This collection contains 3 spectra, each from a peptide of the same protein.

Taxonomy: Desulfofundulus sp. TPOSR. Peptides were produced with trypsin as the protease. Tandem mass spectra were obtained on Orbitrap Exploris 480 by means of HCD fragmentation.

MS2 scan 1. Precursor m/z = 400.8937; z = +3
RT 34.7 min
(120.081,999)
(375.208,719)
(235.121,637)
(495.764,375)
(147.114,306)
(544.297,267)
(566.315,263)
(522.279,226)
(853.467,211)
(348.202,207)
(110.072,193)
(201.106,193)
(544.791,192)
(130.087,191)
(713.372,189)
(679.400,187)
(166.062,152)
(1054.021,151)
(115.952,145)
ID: LPHLFAFPMK
Probability: 99%
Fragment assignments: 110.072 [immonium H]; 120.081 [immonium F]; 130.087 [y_1-NH3]; 147.114 [y_1]; 235.121 [int(PH)]; 348.202 [b_3]; 375.208 [y_3]; 495.764 [y_8++]; 522.279 [y_4]; 544.297 [y_9++]; 566.315 [int(PHLFA)]; 679.400 [b_6]; 853.467 [y_7]

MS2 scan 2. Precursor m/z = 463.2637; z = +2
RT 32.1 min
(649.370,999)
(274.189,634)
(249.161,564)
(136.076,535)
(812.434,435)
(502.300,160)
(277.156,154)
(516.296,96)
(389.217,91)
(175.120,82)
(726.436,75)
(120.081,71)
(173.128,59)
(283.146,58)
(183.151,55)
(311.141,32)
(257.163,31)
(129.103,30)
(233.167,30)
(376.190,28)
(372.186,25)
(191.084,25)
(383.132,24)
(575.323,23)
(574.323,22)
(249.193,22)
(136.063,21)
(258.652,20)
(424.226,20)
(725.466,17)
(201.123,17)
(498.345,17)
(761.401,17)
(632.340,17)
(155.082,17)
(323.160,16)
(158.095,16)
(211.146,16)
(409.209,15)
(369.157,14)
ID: IYFIDVR
Probability: 99%
Fragment assignments: 120.081 [immonium F]; 136.076 [immonium Y]; 158.095 [y_1-NH3]; 175.120 [y_1]; 249.161 [a_2]; 257.163 [y_2-NH3]; 274.189 [y_2]; 277.156 [b_2]; 283.146 [int(YF-CO)]; 311.141 [int(YF)]; 372.186 [y_3-NH3]; 376.190 [int(FID)]; 389.217 [y_3]; 424.226 [b_3]; 502.300 [y_4]; 632.340 [y_5-NH3]; 649.370 [y_5]; 812.434 [y_6]

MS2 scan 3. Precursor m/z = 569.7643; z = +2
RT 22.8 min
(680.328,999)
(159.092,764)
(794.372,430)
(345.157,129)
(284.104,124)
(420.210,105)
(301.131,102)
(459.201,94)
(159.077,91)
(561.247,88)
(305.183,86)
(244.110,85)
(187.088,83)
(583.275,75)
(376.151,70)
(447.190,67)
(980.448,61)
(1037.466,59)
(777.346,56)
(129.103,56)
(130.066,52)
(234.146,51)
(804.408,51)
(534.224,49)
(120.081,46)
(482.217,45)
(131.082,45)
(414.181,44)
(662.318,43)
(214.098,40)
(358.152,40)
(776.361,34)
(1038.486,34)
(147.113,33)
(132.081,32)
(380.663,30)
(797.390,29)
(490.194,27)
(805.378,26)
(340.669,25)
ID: TGWNPYDASK
Probability: 99%
Fragment assignments: 129.103 [y_1-H2O]; 131.082 [a_2]; 147.113 [y_1]; 159.077 [b_2]; 159.092 [immonium W]; 234.146 [y_2]; 244.110 [int(GW)]; 301.131 [int(WN)]; 305.183 [y_3]; 340.669 [y_6++]; 345.157 [b_3]; 358.152 [int(GWN)]; 376.151 [int(PYD)]; 420.210 [y_4]; 447.190 [int(PYDA)]; 459.201 [b_4]; 482.217 [y_8-NH3++]; 490.194 [int(NPYD)]; 534.224 [int(PYDAS)]; 561.247 [p-NH3++]; 583.275 [y_5]; 662.318 [y_6-H2O]; 680.328 [y_6]; 776.361 [y_7-H2O]; 777.346 [y_7-NH3]; 794.372 [y_7]; 980.448 [y_8]; 1037.466 [y_9]

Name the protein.
Quinone-modifying oxidoreductase subunit QmoA (SAMN02745219_03059, A0A1M6L541, Desulfofundulus thermosubterraneus).

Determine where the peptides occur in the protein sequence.
LPHLFAFPMK (135-144), TGWNPYDASK (187-196), IYFIDVR (283-289).

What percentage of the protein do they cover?
Residue count: 27 covered of 413 total (7%).